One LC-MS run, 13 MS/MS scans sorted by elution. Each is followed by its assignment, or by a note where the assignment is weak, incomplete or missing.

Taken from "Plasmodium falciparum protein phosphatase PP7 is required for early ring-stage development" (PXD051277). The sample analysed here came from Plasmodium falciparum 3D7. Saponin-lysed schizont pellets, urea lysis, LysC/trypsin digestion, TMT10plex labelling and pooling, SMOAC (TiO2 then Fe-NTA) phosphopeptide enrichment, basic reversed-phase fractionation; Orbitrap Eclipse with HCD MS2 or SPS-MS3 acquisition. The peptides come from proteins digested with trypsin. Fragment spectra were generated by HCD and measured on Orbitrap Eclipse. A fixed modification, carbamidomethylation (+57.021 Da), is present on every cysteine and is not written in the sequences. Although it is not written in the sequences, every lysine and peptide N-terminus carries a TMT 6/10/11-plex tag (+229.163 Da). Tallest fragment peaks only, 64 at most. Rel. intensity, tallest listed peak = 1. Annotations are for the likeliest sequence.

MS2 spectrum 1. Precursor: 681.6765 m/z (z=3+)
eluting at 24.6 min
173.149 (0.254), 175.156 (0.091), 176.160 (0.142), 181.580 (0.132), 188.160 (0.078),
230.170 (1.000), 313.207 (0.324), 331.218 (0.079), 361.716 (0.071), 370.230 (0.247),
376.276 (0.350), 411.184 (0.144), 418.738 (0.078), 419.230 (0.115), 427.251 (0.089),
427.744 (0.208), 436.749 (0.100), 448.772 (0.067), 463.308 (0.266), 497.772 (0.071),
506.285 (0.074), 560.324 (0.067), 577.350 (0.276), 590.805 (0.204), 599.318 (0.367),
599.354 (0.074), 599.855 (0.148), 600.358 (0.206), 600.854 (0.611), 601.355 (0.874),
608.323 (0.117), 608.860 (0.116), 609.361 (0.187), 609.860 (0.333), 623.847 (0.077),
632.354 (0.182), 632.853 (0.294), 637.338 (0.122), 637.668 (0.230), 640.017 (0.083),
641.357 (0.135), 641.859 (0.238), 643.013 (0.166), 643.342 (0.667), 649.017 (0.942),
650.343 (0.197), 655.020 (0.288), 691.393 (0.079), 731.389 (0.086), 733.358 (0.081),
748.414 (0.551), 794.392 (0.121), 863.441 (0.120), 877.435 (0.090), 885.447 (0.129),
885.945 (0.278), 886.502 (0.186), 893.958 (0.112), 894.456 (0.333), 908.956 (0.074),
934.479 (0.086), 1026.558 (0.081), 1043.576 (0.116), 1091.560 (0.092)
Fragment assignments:
ion	m/z
whole tag	230.170
parent-H3PO4+++	649.017
y5	748.414
b9-H3PO4++	599.318
y1	376.276
y3	577.350
y2	463.308
b4-H3PO4++	370.230
y6	863.441
b5-H3PO4++	427.251
y7	934.479
y5-NH3	731.389
y4	691.393
b7-H3PO4++	506.285
y3-NH3	560.324
Shortlist:
- RRQS(ph)NASAN(deam)GNNSK: good, 90%
PTMs: phosphorylation on S4 and deamidation on N9 | Precursor error: +0.8 ppm

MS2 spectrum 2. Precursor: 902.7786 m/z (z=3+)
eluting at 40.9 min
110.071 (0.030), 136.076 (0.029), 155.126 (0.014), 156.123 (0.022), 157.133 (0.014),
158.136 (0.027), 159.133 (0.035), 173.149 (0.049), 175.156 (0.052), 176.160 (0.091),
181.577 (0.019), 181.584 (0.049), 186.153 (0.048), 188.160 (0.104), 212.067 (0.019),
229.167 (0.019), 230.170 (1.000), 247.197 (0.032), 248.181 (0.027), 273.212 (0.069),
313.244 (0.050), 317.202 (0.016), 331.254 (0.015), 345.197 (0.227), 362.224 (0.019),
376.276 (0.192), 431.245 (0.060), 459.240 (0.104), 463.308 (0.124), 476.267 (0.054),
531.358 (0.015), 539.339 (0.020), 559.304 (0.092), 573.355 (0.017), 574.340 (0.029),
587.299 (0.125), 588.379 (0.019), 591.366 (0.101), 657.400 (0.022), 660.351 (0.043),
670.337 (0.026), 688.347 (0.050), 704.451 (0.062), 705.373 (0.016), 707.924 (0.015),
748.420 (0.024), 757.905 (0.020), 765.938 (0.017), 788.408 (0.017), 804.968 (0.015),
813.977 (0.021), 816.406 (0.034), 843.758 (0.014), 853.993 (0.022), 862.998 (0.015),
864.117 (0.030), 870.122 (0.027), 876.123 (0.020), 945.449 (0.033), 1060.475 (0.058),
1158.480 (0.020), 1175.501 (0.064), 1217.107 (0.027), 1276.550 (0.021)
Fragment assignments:
ion	m/z
whole tag	230.170
b1	345.197
y1	376.276
b3	587.299
y2	463.308
b2	459.240
y3	591.366
a3	559.304
b8	1175.501
y4	704.451
a2	431.245
b7	1060.475
b4	688.347
a4	660.351
b5	816.406
b6	945.449
y3-NH3	574.340
b4-H2O	670.337
b9	1276.550
b8-NH3	1158.480
y6++	588.379
a5	788.408
y3-H2O	573.355
a1	317.202
y5++	531.358
Shortlist:
- DNQTQEDDTSS(ph)NKIQSK picked at isotope +1: tentative, 55%
- DNQTQEDDTS(ph)SNKIQSK picked at isotope +1: tentative, 40%

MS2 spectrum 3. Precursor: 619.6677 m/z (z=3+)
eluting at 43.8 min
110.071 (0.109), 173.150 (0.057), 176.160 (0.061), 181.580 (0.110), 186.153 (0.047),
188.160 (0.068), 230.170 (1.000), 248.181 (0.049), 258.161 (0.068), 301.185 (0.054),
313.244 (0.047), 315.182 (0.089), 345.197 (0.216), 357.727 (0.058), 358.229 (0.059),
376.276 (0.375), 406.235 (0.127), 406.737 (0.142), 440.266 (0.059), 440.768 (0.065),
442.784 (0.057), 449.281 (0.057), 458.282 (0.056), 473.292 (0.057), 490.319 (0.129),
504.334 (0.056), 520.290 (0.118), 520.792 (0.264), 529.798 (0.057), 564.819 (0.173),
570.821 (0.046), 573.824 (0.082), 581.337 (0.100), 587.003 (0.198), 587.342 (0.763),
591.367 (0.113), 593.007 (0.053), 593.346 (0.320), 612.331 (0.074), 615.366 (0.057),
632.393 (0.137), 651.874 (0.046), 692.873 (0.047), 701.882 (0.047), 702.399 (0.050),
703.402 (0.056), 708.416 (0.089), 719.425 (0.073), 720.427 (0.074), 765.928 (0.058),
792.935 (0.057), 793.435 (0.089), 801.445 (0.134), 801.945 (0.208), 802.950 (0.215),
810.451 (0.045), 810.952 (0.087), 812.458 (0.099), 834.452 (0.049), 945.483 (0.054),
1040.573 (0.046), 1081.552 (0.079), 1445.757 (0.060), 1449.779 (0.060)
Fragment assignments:
ion	m/z
whole tag	230.170
y1	376.276
b7-H3PO4++ 13C	520.792
b5-H3PO4++ 13C	406.737
y2	490.319
b5-H3PO4++	406.235
b7-H3PO4++	520.290
y3	591.367
b3++	315.182
b3-NH3	612.331
y4 13C	720.427
y4	719.425
b2++	258.161
y2-NH3	473.292
y4-NH3 13C	703.402
y4-NH3	702.399
y5	834.452
Shortlist:
- ERNIS(ph)IDQTNK picked at isotope +1: good, 90%
PTMs: phosphorylation on S5 | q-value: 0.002

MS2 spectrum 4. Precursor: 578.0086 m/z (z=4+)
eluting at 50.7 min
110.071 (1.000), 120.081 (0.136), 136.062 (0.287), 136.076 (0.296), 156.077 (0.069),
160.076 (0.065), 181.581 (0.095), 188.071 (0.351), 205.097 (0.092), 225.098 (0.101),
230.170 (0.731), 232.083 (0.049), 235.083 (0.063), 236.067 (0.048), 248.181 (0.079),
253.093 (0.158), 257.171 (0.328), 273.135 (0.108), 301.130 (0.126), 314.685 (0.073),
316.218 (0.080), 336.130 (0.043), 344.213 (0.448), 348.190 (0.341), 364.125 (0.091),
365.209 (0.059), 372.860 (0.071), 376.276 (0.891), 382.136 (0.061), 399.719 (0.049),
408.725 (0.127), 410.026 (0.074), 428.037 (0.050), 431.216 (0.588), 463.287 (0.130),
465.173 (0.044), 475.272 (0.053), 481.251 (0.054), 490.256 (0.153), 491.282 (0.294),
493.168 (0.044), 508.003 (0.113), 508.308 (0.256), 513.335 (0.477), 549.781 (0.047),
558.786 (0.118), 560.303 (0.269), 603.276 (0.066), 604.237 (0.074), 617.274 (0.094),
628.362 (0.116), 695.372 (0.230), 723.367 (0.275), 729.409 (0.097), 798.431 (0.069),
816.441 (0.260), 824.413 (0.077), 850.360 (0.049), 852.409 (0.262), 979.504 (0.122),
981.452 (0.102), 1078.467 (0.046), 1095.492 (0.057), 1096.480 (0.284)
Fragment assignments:
ion	m/z
Imm-H	110.071
y1	376.276
whole tag	230.170
y2	513.335
b1	344.213
y2++	257.171
Imm-Y	136.076
b2	491.282
b4-H3PO4	723.367
b3-H3PO4	560.303
b5-H3PO4	852.409
y5	816.441
DH internal	253.093
y6++	490.256
Imm-F	120.081
a2	463.287
y5++	408.725
HY internal	301.130
y6	979.504
y7++	558.786
y3	628.362
HY-CO internal	273.135
b6-H3PO4	981.452
DH-CO internal	225.098
y4	729.409
a1	316.218
y3++	314.685
y7+++	372.860
y5-H2O	798.431
y4++	365.209
b7-H3PO4	1095.492
y6-H2O++	481.251
y5-H2O++	399.719
y7-H2O++	549.781
Shortlist:
- NFS(ph)YEENHYSTDHK: good, 90%
PTMs: phosphorylation on S3 | Precursor error: -6.5 ppm | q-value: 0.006

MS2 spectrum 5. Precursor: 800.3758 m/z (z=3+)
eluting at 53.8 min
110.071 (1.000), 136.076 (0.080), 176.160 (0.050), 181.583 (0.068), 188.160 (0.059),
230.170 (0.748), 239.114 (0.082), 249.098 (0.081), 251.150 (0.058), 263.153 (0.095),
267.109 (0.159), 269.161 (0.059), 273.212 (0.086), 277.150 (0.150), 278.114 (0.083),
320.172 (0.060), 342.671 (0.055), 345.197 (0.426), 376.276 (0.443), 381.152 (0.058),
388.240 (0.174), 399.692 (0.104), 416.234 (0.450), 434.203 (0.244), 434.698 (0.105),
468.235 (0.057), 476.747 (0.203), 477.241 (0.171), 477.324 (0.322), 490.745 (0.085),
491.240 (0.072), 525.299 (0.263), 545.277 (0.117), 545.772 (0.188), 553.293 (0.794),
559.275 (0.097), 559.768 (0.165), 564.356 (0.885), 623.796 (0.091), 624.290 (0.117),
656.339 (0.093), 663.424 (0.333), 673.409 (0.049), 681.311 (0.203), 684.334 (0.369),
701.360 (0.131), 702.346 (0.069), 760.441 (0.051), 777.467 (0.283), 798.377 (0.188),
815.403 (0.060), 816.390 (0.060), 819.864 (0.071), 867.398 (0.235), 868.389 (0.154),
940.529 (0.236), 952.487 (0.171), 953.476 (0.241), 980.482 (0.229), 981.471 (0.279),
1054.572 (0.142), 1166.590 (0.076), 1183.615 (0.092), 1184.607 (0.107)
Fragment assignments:
ion	m/z
Imm-H	110.071
y3	564.356
b3	553.293
whole tag	230.170
b2	416.234
y1	376.276
b1	345.197
b4	684.334
y4	663.424
y2	477.324
y5	777.467
a3	525.299
b6-H3PO4++	434.203
y6	940.529
b6-H3PO4	867.398
b7-H3PO4	980.482
b5	798.377
a2	388.240
HE internal	267.109
b3++	277.150
y7	1054.572
b5++	399.692
b8-H3PO4++	559.275
a4	656.339
y8	1183.615
b9-H3PO4++	623.796
b7-H3PO4++	490.745
NY internal	278.114
HE-CO internal	239.114
HE-H2O internal	249.098
Imm-Y	136.076
y8-NH3	1166.590
HEN internal	381.152
LH internal	251.150
b4++	342.671
y5-NH3	760.441
Shortlist:
- DAHMNS(ph)LHENYNVSTK picked at isotope +1: good, 90%
PTMs: phosphorylation on S6

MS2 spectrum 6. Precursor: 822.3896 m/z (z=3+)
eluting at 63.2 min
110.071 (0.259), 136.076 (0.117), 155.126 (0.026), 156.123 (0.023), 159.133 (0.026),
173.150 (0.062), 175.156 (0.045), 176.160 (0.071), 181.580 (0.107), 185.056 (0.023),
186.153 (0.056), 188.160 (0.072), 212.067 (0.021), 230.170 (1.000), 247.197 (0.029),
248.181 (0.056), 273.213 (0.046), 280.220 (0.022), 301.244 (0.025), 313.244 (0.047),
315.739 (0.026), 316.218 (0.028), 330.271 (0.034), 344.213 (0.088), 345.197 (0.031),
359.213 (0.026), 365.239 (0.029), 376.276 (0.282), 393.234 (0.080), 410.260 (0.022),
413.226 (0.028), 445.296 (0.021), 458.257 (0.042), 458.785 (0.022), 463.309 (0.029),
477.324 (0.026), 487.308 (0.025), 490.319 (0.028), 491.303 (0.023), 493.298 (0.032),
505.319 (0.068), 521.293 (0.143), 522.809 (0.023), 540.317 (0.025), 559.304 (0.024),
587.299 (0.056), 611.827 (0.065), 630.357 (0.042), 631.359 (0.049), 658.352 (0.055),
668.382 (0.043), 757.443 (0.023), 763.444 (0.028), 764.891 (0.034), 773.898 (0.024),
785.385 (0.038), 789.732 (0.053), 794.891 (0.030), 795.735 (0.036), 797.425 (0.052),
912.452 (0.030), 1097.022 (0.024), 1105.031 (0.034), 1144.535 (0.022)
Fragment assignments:
ion	m/z
whole tag	230.170
y1	376.276
Imm-Y	136.076
b1	344.213
y2	505.319
b6++	611.827
b3	587.299
y4	797.425
y3	668.382
b2	458.257
b9-H3PO4++	785.385
y5	912.452
a1	316.218
y2-H2O	487.308
a3	559.304
y7-H3PO4	1144.535
Shortlist:
- NNEKYDS(ph)YDEYEK picked at isotope +1: good, 95%
PTMs: phosphorylation on S7 | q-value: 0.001

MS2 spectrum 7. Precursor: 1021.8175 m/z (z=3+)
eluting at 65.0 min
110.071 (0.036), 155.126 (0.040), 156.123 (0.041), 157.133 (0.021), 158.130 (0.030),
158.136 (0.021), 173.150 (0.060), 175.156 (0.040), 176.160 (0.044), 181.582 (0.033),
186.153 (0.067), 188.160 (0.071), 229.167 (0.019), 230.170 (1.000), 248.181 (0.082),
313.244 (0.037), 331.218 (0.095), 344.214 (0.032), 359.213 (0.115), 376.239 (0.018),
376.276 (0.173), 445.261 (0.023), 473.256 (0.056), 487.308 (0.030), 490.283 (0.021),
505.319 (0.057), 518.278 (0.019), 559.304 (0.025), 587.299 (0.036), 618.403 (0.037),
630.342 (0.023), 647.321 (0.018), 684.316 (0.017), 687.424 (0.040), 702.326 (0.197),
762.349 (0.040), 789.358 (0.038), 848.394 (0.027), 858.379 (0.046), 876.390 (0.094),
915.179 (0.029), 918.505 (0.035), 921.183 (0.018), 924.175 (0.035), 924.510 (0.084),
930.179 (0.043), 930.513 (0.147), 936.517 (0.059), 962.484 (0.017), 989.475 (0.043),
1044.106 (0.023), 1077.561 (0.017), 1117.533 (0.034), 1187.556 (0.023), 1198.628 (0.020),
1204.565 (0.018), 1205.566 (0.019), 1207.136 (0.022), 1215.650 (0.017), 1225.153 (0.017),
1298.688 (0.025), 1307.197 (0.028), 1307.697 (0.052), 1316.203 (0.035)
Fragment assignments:
ion	m/z
whole tag	230.170
b4	702.326
y1	376.276
b1	359.213
a1	331.218
b6	876.390
y2	505.319
b2	473.256
b6-H2O	858.379
b7	989.475
y4-H3PO4	687.424
b5	789.358
y3	618.403
b3	587.299
b8	1117.533
y4-H3PO4++	344.214
y2-H2O	487.308
a6	848.394
a3	559.304
a2	445.261
b9 13C	1205.566
b9	1204.565
b4-H2O	684.316
Shortlist:
- ENNDSSIQSIRS(ph)NS(ph)KS(ph)IEK: fair, 80%
- ENNDSSIQS(ph)IRS(ph)NSKS(ph)IEK: speculative, 5%
- ENNDSSIQS(ph)IRSNS(ph)KS(ph)IEK: speculative, 5%

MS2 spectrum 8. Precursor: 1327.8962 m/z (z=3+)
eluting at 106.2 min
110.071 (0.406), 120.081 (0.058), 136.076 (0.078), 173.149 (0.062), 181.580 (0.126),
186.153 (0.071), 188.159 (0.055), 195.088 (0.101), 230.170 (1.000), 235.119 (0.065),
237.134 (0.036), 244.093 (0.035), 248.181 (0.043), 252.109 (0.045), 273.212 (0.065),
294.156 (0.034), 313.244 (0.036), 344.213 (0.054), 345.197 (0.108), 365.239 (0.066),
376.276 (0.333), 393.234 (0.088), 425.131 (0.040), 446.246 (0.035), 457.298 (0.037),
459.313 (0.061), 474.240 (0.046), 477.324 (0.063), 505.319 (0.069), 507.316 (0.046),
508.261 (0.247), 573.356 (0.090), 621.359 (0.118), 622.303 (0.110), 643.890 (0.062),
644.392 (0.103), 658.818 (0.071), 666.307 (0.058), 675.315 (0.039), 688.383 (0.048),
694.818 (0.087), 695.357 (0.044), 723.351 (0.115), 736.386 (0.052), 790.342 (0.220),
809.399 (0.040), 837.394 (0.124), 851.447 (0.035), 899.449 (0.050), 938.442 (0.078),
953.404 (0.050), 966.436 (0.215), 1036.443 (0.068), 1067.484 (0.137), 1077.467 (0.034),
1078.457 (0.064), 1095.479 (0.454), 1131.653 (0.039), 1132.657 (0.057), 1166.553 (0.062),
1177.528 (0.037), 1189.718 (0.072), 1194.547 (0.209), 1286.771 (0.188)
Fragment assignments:
ion	m/z
whole tag	230.170
Imm-H	110.071
y1	376.276
b5	790.342
y7	1286.771
b1	345.197
Imm-Y	136.076
y6	1189.718
b7-H3PO4	1036.443
y2	477.324
y7++	643.890
y2-H2O	459.313
Imm-F	120.081
b6	953.404
b2	474.240
b4	675.315
a2	446.246
Shortlist:
- DESNDYT(ph)S(ph)S(ph)EDEFDDHNLIPPKEETK: fair, 80%
- other: speculative, 20%

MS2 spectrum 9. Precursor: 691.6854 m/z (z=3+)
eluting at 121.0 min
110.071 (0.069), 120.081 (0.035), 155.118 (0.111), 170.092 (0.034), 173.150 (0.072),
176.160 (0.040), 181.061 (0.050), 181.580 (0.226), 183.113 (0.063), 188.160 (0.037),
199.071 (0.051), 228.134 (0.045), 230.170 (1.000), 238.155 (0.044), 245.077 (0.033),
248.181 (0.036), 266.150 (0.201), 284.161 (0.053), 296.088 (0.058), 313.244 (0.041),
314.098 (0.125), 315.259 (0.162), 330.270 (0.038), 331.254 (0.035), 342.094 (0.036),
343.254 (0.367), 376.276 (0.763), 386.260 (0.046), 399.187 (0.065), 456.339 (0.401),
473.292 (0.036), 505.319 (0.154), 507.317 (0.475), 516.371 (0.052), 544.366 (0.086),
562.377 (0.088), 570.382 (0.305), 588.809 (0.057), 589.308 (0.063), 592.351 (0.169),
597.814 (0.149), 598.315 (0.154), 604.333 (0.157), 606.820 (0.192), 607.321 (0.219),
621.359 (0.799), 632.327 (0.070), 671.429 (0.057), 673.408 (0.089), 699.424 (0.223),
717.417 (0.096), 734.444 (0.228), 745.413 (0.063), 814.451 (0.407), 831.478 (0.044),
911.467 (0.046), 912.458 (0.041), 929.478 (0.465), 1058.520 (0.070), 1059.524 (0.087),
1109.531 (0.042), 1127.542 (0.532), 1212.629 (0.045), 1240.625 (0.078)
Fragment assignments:
ion	m/z
whole tag	230.170
y3	621.359
y1	376.276
b8-H3PO4	1127.542
y2	507.317
b6	929.478
b5	814.451
b2	456.339
b1	343.254
b3	570.382
y4	734.444
b4	699.424
a1	315.259
y3-NH3	604.333
y4-NH3	717.417
b7 13C	1059.524
b9-H3PO4	1240.625
b7	1058.520
a4	671.429
b6-H2O	911.467
IN internal	228.134
b6-NH3	912.458
ED internal	245.077
Shortlist:
- IINEDDES(ph)LLNMK picked at isotope +1: firm, 99%
PTMs: phosphorylation on S8 | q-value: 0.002

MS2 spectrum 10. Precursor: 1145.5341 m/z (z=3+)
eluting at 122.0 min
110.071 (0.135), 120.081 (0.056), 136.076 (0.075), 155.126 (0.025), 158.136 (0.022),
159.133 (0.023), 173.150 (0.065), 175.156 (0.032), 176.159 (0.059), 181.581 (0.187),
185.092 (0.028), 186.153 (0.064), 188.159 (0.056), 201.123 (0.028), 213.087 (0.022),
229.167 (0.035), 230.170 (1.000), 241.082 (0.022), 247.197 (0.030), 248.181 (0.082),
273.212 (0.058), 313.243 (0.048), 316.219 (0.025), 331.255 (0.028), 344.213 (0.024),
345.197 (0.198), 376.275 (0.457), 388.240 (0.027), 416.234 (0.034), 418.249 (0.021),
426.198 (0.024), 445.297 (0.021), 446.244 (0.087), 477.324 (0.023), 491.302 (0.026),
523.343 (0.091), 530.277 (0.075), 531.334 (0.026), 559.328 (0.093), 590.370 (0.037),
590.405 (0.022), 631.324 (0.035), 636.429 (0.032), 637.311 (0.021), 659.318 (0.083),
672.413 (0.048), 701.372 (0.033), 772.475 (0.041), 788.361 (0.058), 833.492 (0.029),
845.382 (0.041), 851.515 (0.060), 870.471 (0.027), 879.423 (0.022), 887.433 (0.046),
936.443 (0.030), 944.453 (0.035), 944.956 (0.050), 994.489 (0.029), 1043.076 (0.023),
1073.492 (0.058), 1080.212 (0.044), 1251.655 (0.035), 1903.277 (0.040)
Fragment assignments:
ion	m/z
whole tag	230.170
y1	376.275
b1	345.197
y2	523.343
b4	659.318
b3	530.277
y5	851.515
b5	788.361
b8	1073.492
Imm-F	120.081
b13++ 13C	944.956
b12++	887.433
b6	845.382
a4	631.324
b13++	944.453
b2	416.234
DNKN internal	701.372
y3	636.429
a2	388.240
Shortlist:
- DANEEGIDNKNDNVFS(ph)S(ph)DTNLFK picked at isotope +1: good, 85%
- other: speculative, 15%
PTMs: phosphorylation on S16 and phosphorylation on S17 | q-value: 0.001

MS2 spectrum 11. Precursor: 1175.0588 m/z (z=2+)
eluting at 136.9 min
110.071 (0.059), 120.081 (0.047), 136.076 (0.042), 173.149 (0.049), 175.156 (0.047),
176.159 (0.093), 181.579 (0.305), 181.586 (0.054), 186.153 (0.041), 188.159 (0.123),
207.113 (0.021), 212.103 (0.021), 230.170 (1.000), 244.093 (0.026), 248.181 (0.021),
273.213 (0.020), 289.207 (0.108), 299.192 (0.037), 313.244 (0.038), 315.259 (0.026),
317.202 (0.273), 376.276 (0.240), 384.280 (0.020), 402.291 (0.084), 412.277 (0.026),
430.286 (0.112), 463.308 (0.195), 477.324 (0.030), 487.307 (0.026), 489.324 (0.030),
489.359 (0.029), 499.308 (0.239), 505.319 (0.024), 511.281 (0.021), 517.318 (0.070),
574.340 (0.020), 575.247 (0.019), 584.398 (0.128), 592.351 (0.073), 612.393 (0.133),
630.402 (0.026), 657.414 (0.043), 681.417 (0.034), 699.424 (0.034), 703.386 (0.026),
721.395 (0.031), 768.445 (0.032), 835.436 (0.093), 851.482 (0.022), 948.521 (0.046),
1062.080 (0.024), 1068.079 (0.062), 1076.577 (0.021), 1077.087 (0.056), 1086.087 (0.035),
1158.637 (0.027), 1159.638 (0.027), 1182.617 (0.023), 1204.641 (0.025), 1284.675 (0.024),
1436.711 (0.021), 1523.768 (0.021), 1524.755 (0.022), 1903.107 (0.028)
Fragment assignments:
ion	m/z
whole tag	230.170
b1	317.202
y1	376.276
b3-H2O	499.308
y2	463.308
b4-H2O	612.393
b2	430.286
a1	289.207
y5	835.436
a2	402.291
y3	592.351
b3	517.318
Imm-F	120.081
y6	948.521
b5-H3PO4	699.424
y4	721.395
a3	489.324
NE internal	244.093
y4-H2O	703.386
b4	630.402
b2-H2O	412.277
y8	1182.617
y3-H2O	574.340
Shortlist:
- SLSLS(ph)S(ph)TTSFINEESK picked at isotope +1: tentative, 45%
- SLSLS(ph)ST(ph)TSFINEESK picked at isotope +1: speculative, 20%
- SLSLS(ph)STT(ph)SFINEESK picked at isotope +1: speculative, 15%
- SLSLSS(ph)T(ph)TSFINEESK picked at isotope +1: speculative, 10%
- other: speculative, 10%

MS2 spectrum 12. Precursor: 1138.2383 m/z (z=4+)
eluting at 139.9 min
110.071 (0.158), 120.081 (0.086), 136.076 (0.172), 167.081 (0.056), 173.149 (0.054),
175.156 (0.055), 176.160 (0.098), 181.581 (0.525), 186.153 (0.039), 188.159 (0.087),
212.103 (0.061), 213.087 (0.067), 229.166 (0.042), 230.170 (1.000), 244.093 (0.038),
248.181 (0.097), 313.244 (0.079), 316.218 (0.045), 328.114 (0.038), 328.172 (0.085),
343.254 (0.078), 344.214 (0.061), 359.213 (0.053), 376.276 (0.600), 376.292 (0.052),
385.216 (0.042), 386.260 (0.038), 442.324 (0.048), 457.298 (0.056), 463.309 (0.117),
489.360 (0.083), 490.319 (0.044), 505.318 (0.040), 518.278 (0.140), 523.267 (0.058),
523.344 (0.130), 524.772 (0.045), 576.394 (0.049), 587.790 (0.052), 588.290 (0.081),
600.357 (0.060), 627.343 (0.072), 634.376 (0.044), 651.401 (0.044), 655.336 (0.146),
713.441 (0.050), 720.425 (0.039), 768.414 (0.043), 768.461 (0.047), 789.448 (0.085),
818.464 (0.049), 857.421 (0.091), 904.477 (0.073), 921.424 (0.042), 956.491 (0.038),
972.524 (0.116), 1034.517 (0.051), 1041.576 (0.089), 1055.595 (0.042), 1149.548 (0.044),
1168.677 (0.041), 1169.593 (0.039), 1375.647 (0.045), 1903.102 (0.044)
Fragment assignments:
ion	m/z
whole tag	230.170
y1	376.276
Imm-Y	136.076
Imm-H	110.071
b4	655.336
b3	518.278
y2	523.344
Imm-F	120.081
b4++	328.172
a4	627.343
b1	344.214
b7++	523.267
b8++	587.790
b20-H3PO4++	1375.647
a1	316.218
y3-NH3	634.376
y3	651.401
b5	768.414
y4-H3PO4	720.425
Shortlist:
- NSSHLYNEIVKEGEYDNDDS(ph)PNFDEDS(ph)S(ph)QFK: fair, 70%
- NSSHLYNEIVKEGEY(ph)DNDDS(ph)PNFDEDSS(ph)QFK: speculative, 10%
- other: speculative, 20%

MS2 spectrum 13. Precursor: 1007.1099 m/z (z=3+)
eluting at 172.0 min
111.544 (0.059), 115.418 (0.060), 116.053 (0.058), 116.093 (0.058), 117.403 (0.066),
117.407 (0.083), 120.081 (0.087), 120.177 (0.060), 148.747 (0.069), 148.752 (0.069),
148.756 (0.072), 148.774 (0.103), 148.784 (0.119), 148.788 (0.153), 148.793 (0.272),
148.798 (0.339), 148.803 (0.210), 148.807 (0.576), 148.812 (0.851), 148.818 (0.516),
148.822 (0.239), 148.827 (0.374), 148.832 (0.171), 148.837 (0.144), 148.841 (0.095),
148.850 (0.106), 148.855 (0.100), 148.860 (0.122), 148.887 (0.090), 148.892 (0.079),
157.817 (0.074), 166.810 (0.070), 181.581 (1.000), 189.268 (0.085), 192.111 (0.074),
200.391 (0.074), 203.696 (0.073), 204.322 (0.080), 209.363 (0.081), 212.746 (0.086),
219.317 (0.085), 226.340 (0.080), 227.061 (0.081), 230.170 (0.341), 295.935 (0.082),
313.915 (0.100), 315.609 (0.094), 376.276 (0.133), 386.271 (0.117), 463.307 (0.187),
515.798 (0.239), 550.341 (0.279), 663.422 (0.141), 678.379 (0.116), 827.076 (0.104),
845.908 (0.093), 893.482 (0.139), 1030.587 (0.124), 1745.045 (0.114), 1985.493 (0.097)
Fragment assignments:
ion	m/z
whole tag	230.170
y3	550.341
b7-H3PO4++	515.798
y2	463.307
y4	663.422
y6	893.482
y1	376.276
b7-H3PO4	1030.587
b1	386.271
Imm-F	120.081
Shortlist:
- RISIFS(ph)DLET(ph)S(ph)T(ph)NIDDISSK: tentative, 60%
- RIS(ph)IFSDLET(ph)S(ph)T(ph)NIDDISSK: speculative, 25%
- other: speculative, 15%